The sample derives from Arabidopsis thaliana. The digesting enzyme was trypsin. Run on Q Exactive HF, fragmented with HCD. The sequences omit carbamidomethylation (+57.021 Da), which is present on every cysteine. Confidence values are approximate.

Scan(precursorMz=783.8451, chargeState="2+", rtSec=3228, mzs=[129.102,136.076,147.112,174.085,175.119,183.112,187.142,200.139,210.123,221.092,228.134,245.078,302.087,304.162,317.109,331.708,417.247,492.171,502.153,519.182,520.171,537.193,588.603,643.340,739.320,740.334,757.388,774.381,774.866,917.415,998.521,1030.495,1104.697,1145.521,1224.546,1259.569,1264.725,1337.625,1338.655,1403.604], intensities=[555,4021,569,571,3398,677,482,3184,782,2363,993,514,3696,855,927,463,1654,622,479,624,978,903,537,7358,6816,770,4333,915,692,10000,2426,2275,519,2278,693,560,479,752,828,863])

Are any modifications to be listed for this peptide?
None to report.

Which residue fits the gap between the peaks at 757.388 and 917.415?
The gap amounts to 160.027; the matching residue is cysteine (C) with carbamidomethylation at residue mass 160.031.

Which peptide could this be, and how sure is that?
{"YGSNDLCNPELER": 0.99}

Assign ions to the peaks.
175.119 [y1+] | 304.162 [y2+] | 417.247 [y3+] | 643.340 [y5+] | 757.388 [y6+] | 917.415 [y7+] | 1030.495 [y8+] | 1145.521 [y9+] | 1259.569 [y10+] | 1403.604 [y12+] | 221.092 [b2+] | 537.193 [b5+] | 519.182 [b5-H2O+] | 520.171 [b5-NH3+] | 317.109 [int SND] | 136.076 [imm Y]